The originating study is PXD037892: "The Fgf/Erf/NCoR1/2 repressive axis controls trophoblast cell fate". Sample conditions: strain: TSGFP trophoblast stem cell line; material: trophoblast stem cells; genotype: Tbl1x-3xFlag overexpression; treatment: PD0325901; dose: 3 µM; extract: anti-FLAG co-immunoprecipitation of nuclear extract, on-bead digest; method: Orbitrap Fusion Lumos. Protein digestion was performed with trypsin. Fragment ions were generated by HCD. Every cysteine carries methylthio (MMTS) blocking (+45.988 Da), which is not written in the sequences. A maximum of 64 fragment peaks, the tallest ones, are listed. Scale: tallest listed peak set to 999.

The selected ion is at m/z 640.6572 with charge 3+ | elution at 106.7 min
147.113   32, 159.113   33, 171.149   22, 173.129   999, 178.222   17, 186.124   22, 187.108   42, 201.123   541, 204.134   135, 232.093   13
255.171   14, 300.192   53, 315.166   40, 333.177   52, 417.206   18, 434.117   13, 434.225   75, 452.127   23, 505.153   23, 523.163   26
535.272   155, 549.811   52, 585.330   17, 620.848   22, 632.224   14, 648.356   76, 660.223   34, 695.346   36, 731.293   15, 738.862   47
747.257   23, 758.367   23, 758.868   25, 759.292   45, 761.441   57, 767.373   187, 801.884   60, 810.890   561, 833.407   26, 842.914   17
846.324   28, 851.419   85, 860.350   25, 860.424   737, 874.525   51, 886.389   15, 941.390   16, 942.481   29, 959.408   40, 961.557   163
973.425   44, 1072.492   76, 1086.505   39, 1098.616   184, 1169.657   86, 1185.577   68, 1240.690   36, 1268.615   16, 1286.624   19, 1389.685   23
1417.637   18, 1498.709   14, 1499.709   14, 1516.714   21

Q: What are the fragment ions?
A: {"a2": 173.129, "y17^2+": 860.424, "y16^2+": 810.890, "b2": 201.123, "y15^2+": 767.373, "y10": 1098.616, "y9": 961.557, "y5": 535.272, "y2": 204.134, "y11": 1169.657, "y17-18^2+": 851.419, "y6": 648.356, "y4": 434.225, "y16-18^2+": 801.884, "y7": 761.441, "b3": 300.192, "y10^2+": 549.811, "y3": 333.177, "y8": 874.525, "y14^2+": 738.862, "y2-17": 187.108, "y3-18": 315.166, "b10": 959.408, "y12": 1240.690, "y13^2+": 695.346, "y1": 147.113, "y15-18^2+ isotope": 758.868, "y15-18^2+": 758.367, "y13": 1389.685, "y12^2+": 620.848, "y2-18": 186.124, "y15-17": 1516.714, "y11^2+": 585.330, "b10-18": 941.390, "internal SGS": 232.093}

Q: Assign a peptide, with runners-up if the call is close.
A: TVVSGSCAAHSLLITTEGK (confidence 99%)

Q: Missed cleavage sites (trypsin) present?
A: No site was missed.

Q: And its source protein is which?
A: Protein RCC2 (Rcc2, Q8BK67), residues 150 to 168.

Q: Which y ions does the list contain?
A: y1, y2, y3, y4, y5, y6, y7, y8, y9, y10, y11, y12, y13, y14, y15, y16 and y17.